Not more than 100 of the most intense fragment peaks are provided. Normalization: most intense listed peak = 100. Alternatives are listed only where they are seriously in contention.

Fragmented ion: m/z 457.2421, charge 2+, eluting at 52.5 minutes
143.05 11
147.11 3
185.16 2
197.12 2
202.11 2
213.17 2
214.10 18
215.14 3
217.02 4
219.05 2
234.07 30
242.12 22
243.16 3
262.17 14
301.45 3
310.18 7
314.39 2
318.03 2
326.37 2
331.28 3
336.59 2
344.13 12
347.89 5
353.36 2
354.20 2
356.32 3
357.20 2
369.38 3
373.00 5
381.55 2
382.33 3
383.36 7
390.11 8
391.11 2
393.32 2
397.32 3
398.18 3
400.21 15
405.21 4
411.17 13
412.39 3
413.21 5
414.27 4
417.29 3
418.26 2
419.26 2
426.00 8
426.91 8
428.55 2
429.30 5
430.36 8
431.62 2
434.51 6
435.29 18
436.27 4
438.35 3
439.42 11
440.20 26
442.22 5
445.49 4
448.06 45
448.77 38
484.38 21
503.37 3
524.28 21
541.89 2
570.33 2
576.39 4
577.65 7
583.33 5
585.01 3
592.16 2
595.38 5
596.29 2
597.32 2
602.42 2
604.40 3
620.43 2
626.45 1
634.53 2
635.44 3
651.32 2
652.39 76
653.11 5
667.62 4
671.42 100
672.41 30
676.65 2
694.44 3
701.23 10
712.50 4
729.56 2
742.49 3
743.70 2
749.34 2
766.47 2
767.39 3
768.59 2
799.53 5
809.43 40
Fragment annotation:
y1 +K 147.11
y2 +Y 310.18
y3 +T 411.17
y4 +L 524.28
y5 +Q 652.39
y6++ +F 400.21
b2 +NF 262.17
b3 +Q 390.11
b4 +L 503.37
b5 +T 604.40
b6 +Y 767.39
a2 234.07
precursor-H2O++ 448.06
b3 isotope 391.11
Peptide call: NFQLTYK
Confidence in the match: 0.99
Mods: none; Formula: C43H64N10O12; Precursor mass error: -1.0 ppm; Matched intensity: 29%; Bond coverage: 6 of 6; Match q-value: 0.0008; Protein's organism: Bacillus subtilis; Neutral mass: 912.470 Da; Stretches of unproven order: none

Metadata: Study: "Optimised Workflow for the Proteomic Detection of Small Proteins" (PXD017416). The sample derives from Bacillus subtilis subsp. subtilis str. 168. The peptides come from proteins digested with trypsin. Dissociation method: CID. Fragment m/z values are accurate only to about 0.5.